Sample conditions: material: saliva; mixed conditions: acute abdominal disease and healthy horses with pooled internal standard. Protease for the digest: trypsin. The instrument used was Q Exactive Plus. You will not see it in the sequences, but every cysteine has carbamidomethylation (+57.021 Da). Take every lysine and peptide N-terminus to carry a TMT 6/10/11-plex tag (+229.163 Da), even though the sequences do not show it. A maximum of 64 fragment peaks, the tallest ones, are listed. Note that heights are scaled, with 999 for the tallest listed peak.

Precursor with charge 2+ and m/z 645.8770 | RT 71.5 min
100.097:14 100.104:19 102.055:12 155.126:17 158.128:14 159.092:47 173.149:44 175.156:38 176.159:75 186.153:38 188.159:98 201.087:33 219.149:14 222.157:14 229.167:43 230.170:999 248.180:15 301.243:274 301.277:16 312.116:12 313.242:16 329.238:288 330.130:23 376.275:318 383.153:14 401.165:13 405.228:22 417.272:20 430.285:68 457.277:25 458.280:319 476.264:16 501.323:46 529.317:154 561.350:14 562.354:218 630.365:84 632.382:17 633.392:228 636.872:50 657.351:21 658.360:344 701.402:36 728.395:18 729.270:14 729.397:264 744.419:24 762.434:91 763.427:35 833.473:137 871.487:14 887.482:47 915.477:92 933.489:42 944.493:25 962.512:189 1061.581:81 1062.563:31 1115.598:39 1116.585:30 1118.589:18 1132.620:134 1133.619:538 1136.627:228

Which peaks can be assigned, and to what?
imm(E) 102.055; imm(W) 159.092; internal EA 201.087; whole tag 230.170; a1 301.243; internal EAE-H2O 312.116; b1 329.238; internal EAE 330.130; y1 376.275; internal EAEA 401.165; a2 430.285; b2 458.280; a3 501.323; b3 529.317; y2 562.354; a4 630.365; y3 633.392; precursor-H2O 2+ 636.872; b4 658.360; a5 701.402; b5 729.397; y4-H2O 744.419; y4 762.434; y5 833.473; a6 887.482; b6 915.477; y6 962.512

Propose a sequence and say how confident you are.
VEAEAWK (high, 99%)

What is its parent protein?
Ig-like domain-containing protein (A0A9L0SDG9), residues 332 to 338 (other genes whose proteins hold it: 8).

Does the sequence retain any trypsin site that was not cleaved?
No missed sites.

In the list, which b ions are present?
b1, b2, b3, b4, b5 and b6.

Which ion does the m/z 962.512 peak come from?
The ion at m/z 962.512 is y6, corresponding to the last 6 residues (EAEAWK), charge 1+.